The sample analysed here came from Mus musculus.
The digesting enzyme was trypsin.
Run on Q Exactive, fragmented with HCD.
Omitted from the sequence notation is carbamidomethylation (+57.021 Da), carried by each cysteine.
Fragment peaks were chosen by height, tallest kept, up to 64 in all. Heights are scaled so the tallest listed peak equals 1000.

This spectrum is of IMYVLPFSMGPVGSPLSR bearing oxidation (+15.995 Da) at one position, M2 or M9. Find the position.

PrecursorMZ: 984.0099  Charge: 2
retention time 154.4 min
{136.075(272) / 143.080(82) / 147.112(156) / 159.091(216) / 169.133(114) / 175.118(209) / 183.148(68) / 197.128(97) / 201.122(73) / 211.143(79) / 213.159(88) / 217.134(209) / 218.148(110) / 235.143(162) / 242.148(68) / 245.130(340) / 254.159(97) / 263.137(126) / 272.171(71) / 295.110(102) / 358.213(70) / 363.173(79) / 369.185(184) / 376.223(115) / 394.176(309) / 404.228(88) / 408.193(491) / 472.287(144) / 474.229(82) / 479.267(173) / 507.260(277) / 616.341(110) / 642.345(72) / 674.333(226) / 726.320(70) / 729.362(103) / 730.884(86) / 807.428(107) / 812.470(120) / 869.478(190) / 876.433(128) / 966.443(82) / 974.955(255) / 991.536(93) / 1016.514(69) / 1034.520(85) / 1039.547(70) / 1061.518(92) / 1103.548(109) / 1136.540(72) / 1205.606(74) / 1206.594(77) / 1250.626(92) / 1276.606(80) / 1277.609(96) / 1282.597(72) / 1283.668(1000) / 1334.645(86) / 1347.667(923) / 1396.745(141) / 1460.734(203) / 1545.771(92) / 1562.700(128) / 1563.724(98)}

The site is M9, that is, IMYVLPFSM(ox)GPVGSPLSR. The signal assigned to b2 at 245.130, b3 at 408.193 and y13 at 1347.667 is compatible with M9 and not with M2.

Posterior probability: 99%
Assigned peaks: y13-CH4SO = 1283.668 | y13 = 1347.667 | b3 = 408.193 | b2 = 245.130 | internal MYV = 394.176 | b4 = 507.260 | immonium Y = 136.075 | y13++ = 674.333 | y1 = 175.118 | a2 = 217.134 | y14 = 1460.734 | y9 = 869.478 | a4 = 479.267 | internal YV-CO = 235.143 | y4 = 472.287 | y14-CH4SO = 1396.745 | internal YV = 263.137 | y8 = 812.470 | internal YVL = 376.223 | internal PV-CO = 169.133 | y6 = 616.341 | y11 = 1103.548 | internal MY = 295.110 | internal PV = 197.128 | y12 = 1250.626 | internal VL = 213.159 | y14++ = 730.884 | internal LP = 211.143 | internal LS = 201.122 | y3-NH3 = 358.213 | y11-CH4SO = 1039.547 | y10 = 1016.514 | internal LP-CO = 183.148